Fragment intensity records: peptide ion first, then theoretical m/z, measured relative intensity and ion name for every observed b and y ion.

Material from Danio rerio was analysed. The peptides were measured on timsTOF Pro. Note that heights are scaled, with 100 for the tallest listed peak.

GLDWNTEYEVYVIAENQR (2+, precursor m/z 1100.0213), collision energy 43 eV
• 286.140 : 16 (b3)
• 417.220 : 51 (y3)
• 472.219 : 32 (b4)
• 546.263 : 67 (y4)
• 586.262 : 14 (b5)
• 617.300 : 100 (y5)
• 687.310 : 48 (b6)
• 730.384 : 67 (y6)
• 816.352 : 51 (b7)
• 829.453 : 59 (y7)
• 979.416 : 55 (b8)
• 992.516 : 75 (y8)
• 1108.458 : 52 (b9)
• 1220.627 : 13 (y10)
• 1383.690 : 16 (y11)

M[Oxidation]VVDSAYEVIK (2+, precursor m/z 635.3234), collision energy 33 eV
• 247.111 : 81 (b2)
• 260.197 : 59 (y2)
• 346.180 : 71 (b3)
• 359.265 : 57 (y3)
• 461.206 : 46 (b4)
• 488.308 : 29 (y4)
• 619.276 : 57 (b6)
• 651.371 : 48 (y5)
• 722.408 : 40 (y6)
• 809.440 : 32 (y7)
• 911.382 : 38 (b8)
• 924.467 : 57 (y8)
• 1023.536 : 100 (y9)
• 1122.604 : 14 (y10)

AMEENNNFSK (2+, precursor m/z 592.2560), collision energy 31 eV
• 234.145 : 61 (y2)
• 332.127 : 41 (b3)
• 381.213 : 36 (y3)
• 461.170 : 16 (b4)
• 495.256 : 59 (y4)
• 575.213 : 40 (b5)
• 609.299 : 13 (y5)
• 689.256 : 49 (b6)
• 723.342 : 11 (y6)
• 803.299 : 13 (b7)
• 852.385 : 100 (y7)
• 981.427 : 90 (y8)
• 1037.399 : 24 (b9)
• 1112.468 : 23 (y9)

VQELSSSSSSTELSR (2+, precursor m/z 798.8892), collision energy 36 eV
• 228.134 : 35 (b2)
• 357.177 : 100 (b3)
• 375.235 : 36 (y3)
• 470.261 : 44 (b4)
• 504.278 : 32 (y4)
• 557.293 : 15 (b5)
• 605.325 : 17 (y5)
• 644.325 : 40 (b6)
• 692.357 : 12 (y6)
• 731.357 : 23 (b7)
• 779.389 : 37 (y7)
• 818.389 : 12 (b8)
• 866.421 : 17 (y8)
• 953.453 : 30 (y9)
• 1040.485 : 43 (y10)
• 1127.517 : 26 (y11)
• 1240.602 : 5 (y12)
• 1369.644 : 5 (y13)
• 1497.703 : 6 (y14)

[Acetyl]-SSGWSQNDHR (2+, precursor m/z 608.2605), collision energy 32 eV
• 274.103 : 12 (b3)
• 312.178 : 21 (y2)
• 427.205 : 14 (y3)
• 460.183 : 13 (b4)
• 541.248 : 40 (y4)
• 547.215 : 2 (b5)
• 669.306 : 24 (y5)
• 675.273 : 13 (b6)
• 756.338 : 100 (y6)
• 904.343 : 6 (b8)
• 942.418 : 12 (y7)
• 999.439 : 12 (y8)
• 1041.402 : 2 (b9)
• 1086.471 : 9 (y9)

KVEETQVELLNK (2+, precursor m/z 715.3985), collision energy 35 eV
• 261.156 : 43 (y2)
• 357.213 : 42 (b3)
• 374.240 : 29 (y3)
• 486.256 : 16 (b4)
• 487.324 : 27 (y4)
• 587.304 : 17 (b5)
• 616.366 : 100 (y5)
• 715.362 : 58 (b6)
• 715.435 : 37 (y6)
• 814.430 : 8 (b7)
• 843.493 : 19 (y7)
• 943.473 : 7 (b8)
• 944.541 : 17 (y8)
• 1056.557 : 9 (b9)
• 1073.584 : 42 (y9)
• 1169.641 : 8 (b10)
• 1202.626 : 40 (y10)
• 1301.695 : 14 (y11)

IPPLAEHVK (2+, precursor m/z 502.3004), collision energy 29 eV
• 246.181 : 25 (y2)
• 308.197 : 22 (b3)
• 383.240 : 33 (y3)
• 421.281 : 9 (b4)
• 492.318 : 14 (b5)
• 512.283 : 44 (y4)
• 583.320 : 29 (y5)
• 621.361 : 20 (b6)
• 696.404 : 36 (y6)
• 758.420 : 9 (b7)
• 793.457 : 100 (y7)
• 890.509 : 20 (y8)

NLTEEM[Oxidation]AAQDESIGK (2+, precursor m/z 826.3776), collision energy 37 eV
• 204.134 : 73 (y2)
• 228.134 : 95 (b2)
• 317.218 : 85 (y3)
• 329.182 : 81 (b3)
• 404.250 : 73 (y4)
• 458.225 : 58 (b4)
• 533.293 : 90 (y5)
• 587.267 : 34 (b5)
• 648.320 : 71 (y6)
• 734.303 : 85 (b6)
• 776.378 : 32 (y7)
• 805.340 : 56 (b7)
• 847.416 : 15 (y8)
• 876.377 : 18 (b8)
• 918.453 : 100 (y9)
• 1004.435 : 35 (b9)
• 1065.488 : 23 (y10)
• 1119.462 : 15 (b10)
• 1194.531 : 60 (y11)
• 1323.573 : 15 (y12)
• 1424.621 : 39 (y13)

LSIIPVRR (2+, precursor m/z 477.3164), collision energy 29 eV
• 201.123 : 40 (b2)
• 314.207 : 39 (b3)
• 331.220 : 100 (y2)
• 427.292 : 49 (b4)
• 430.288 : 53 (y3)
• 524.344 : 13 (b5)
• 527.341 : 83 (y4)
• 623.413 : 60 (b6)
• 640.425 : 66 (y5)
• 753.509 : 27 (y6)
• 779.514 : 8 (b7)
• 840.541 : 81 (y7)

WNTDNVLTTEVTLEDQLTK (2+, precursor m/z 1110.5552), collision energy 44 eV
• 248.160 : 33 (y2)
• 301.130 : 42 (b2)
• 361.245 : 75 (y3)
• 402.177 : 77 (b3)
• 489.303 : 100 (y4)
• 517.204 : 56 (b4)
• 604.330 : 54 (y5)
• 631.247 : 31 (b5)
• 730.315 : 15 (b6)
• 733.373 : 54 (y6)
• 843.400 : 44 (b7)
• 846.457 : 81 (y7)
• 944.447 : 11 (b8)
• 947.504 : 59 (y8)
• 1046.573 : 75 (y9)
• 1174.537 : 43 (b10)
• 1490.795 : 52 (y13)

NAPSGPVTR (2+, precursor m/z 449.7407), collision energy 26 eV
• 375.235 : 9 (y3)
• 427.194 : 39 (b5)
• 472.288 : 55 (y4)
• 529.309 : 31 (y5)
• 616.341 : 100 (y6)
• 713.394 : 82 (y7)
• 784.431 : 14 (y8)

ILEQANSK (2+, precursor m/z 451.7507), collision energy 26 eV
• 227.175 : 15 (b2)
• 234.145 : 40 (y2)
• 348.188 : 43 (y3)
• 356.218 : 14 (b3)
• 419.225 : 60 (y4)
• 484.277 : 5 (b4)
• 547.283 : 26 (y5)
• 669.357 : 15 (b6)
• 676.326 : 100 (y6)
• 789.410 : 26 (y7)